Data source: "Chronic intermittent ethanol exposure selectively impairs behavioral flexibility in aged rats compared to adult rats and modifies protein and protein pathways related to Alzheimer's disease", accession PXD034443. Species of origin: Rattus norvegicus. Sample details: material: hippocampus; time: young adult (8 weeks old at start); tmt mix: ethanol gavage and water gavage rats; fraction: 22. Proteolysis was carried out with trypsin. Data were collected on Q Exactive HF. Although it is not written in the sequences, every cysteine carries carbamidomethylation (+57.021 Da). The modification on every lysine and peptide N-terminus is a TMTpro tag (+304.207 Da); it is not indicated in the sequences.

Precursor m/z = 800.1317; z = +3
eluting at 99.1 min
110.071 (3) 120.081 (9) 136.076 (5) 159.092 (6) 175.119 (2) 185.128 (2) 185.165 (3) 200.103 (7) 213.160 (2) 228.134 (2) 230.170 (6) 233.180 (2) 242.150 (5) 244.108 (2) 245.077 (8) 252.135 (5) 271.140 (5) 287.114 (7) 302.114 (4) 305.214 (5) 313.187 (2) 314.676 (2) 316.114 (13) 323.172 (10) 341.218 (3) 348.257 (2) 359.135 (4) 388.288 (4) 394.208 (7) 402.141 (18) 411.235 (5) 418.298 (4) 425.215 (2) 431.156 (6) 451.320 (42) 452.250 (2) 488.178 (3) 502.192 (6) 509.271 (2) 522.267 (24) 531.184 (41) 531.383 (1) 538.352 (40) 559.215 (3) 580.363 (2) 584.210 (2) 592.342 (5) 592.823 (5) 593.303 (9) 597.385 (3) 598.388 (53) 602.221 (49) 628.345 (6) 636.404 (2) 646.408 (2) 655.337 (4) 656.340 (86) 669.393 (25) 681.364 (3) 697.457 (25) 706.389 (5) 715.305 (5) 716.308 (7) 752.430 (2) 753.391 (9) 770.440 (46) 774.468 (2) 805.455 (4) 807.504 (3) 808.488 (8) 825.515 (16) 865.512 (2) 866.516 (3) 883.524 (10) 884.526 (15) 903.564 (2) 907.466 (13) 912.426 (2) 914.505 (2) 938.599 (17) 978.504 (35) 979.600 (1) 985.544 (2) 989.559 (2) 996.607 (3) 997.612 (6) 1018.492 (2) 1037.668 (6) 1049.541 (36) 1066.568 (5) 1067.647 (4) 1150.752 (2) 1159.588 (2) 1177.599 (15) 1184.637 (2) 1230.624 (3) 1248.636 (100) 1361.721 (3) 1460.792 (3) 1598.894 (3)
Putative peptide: M(ox)GFPPGAAQALVLQVFK (almost certain, 99%)
PTMs: oxidation on M1
Chemical formula: C100[13C]14H182N22[15N]4O27S
Calculated mass: 2397.3740 Da
Error: -0.3 ppm
Explained intensity: 58%
Cleavages seen: 15 of 16
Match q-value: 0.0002
Observed mass: 2397.373 Da
Stretches of unproven order: P5-G6
Fragment annotation: 451.320 -> y1 +K | 598.388 -> y2 +F | 697.457 -> y3 +V | 825.515 -> y4 +Q | 938.599 -> y5 +L | 1037.668 -> y6 +V | 1150.752 -> y7 +L | 452.250 -> b1 +M(ox) | 509.271 -> b2 +G | 656.340 -> b3 +F | 753.391 -> b4 +P | 907.466 -> b6 +PG | 978.504 -> b7 +A | 1049.541 -> b8 +A | 1177.599 -> b9 +Q | 1248.636 -> b10 +A | 1361.721 -> b11 +L | 1460.792 -> b12 +V | 807.504 -> y4-H2O | 808.488 -> y4-NH3 | 592.342 -> b3-CH4SO | 914.505 -> b7-CH4SO | 985.544 -> b8-CH4SO | 1159.588 -> b9-H2O | 1184.637 -> b10-CH4SO | 1230.624 -> b10-H2O | 628.345 -> a3 | 185.128 -> AL internal | 185.165 -> LV-CO internal | 200.103 -> AQ internal | 213.160 -> LV internal | 228.134 -> QV internal | 242.150 -> LQ internal | 252.135 -> PPG internal | 271.140 -> AAQ internal | 313.187 -> QAL internal | 323.172 -> PPGA internal | 341.218 -> VLQ internal | 394.208 -> PPGAA internal | 425.215 -> PGAAQ internal | 522.267 -> PPGAAQ internal | 120.081 -> imm F | 305.214 -> whole tag